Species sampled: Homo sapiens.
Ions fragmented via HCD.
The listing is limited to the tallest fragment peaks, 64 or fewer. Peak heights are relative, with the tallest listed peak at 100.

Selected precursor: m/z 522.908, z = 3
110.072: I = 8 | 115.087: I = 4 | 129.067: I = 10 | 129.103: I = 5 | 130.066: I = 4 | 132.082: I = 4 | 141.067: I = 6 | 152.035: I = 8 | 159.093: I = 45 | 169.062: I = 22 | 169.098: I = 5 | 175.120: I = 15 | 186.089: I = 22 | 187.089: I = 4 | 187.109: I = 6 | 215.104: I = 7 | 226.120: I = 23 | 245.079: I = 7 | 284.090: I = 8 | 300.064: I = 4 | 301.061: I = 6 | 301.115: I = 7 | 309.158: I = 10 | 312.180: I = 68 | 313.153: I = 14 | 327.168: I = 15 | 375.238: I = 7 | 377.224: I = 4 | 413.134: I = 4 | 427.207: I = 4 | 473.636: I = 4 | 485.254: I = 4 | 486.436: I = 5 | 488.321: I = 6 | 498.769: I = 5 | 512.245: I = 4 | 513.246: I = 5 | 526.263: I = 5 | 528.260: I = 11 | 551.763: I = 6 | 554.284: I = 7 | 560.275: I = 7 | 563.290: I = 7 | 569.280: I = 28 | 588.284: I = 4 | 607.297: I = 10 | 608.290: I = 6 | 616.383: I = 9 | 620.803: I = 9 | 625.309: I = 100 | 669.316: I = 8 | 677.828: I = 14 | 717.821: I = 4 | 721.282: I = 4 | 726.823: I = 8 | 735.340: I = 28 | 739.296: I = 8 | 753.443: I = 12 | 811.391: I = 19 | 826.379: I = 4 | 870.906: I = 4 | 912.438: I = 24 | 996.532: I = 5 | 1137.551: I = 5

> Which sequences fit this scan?
GQDEPQTWPTDHR (0.99)

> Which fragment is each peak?
110.072	imm(H)
159.093	imm(W)
169.062	b2-NH3
175.120	y1
186.089	b2
226.120	internal-PQ
245.079	internal-DE
284.090	b3-NH3
301.115	b3
309.158	internal-PQT-H2O
312.180	y2
327.168	internal-PQT
413.134	b4-NH3
427.207	y3
512.245	y8-NH3++
513.246	internal-PQTW
528.260	y4
560.275	y9-H2O++
569.280	y9++
607.297	y5-H2O
625.309	y5
739.296	b7-NH3
811.391	y6
912.438	y7
1137.551	y9